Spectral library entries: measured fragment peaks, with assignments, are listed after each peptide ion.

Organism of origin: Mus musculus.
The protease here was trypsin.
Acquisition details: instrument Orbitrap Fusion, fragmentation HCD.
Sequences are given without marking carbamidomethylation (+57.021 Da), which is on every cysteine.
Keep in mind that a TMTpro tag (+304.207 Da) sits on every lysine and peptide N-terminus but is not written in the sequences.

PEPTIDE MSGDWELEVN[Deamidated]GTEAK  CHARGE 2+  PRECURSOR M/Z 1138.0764
(114.101, 4)
(115.476, 4)
(115.606, 4)
(118.089, 4)
(118.302, 4)
(136.076, 11)
(138.055, 10)
(143.750, 5)
(148.660, 6)
(159.092, 6) (imm W)
(159.948, 5)
(168.066, 6)
(173.494, 81)
(173.504, 100)
(184.174, 5)
(186.687, 5)
(230.171, 22)
(232.177, 8)
(233.181, 19)
(261.400, 6)
(274.123, 12)
(277.120, 6)
(290.081, 10)
(294.254, 7)
(305.216, 25) (intact tag)
(312.157, 11)
(388.290, 8)
(403.165, 40)
(408.260, 15) (a1+)
(436.257, 42) (b1+)
(451.322, 49) (y1+)
(476.767, 10)
(476.810, 13)
(476.850, 11)
(476.884, 12)
(516.252, 9)
(522.359, 25) (y2+)
(523.289, 16) (b2+)
(651.402, 10) (y3+)
(695.338, 74) (b4+)
(752.449, 8) (y4+)
(765.471, 7)
(809.472, 73) (y5+)
(881.415, 14) (b5+)
(906.485, 10) (y6-H2O+)
(924.500, 58) (y6+)
(1010.460, 41) (b6+)
(1023.568, 13) (y7+)
(1048.054, 12)
(1048.559, 17)
(1123.534, 15)
(1124.550, 17)
(1129.573, 13) (prec-NH3++)
(1152.615, 15) (y8+)
(1252.586, 28) (b8+)
(1253.589, 32) (b8+ isotope)
(1337.617, 7)
(1351.664, 20) (b9+)
(1429.641, 8)
(1466.677, 9) (b10+)
(1467.683, 12) (b10+ isotope)
(1581.818, 10)
(1747.141, 8)
(1840.922, 7)
Conf.: 99%